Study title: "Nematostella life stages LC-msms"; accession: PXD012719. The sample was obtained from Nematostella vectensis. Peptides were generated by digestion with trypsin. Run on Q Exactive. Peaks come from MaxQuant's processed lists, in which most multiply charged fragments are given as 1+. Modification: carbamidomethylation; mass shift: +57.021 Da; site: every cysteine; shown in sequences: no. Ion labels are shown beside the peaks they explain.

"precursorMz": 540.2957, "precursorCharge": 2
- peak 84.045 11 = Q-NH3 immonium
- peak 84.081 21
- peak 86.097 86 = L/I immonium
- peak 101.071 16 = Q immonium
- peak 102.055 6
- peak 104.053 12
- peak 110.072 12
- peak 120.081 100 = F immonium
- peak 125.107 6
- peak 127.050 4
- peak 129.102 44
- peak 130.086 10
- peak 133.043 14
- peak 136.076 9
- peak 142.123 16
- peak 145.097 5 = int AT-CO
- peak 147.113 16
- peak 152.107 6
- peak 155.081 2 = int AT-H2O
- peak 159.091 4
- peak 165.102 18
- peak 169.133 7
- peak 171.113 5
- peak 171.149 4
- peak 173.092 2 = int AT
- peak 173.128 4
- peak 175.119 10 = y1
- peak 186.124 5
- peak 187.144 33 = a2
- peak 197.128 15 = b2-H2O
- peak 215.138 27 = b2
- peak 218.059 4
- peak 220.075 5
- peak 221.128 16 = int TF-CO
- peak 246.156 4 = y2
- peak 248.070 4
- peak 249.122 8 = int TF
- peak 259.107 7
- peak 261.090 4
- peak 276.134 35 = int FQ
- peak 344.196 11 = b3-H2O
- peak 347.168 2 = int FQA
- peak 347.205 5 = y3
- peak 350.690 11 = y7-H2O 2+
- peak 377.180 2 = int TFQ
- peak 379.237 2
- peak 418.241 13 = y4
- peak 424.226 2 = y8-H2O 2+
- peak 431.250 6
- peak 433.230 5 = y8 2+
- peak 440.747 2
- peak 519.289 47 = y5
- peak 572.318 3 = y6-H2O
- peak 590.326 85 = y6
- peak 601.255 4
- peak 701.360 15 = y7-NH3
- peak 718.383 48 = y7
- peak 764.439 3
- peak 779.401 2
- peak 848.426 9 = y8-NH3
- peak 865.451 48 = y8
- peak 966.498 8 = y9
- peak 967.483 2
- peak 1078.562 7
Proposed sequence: LTFQATATAR (prob. 99%)
Modified residues: none
Calculated mass: 1078.5771 Da
Precursor mass error: -0.2 ppm
Backbone bonds with an ion: 9 of 9
Observed mass: 1078.577 Da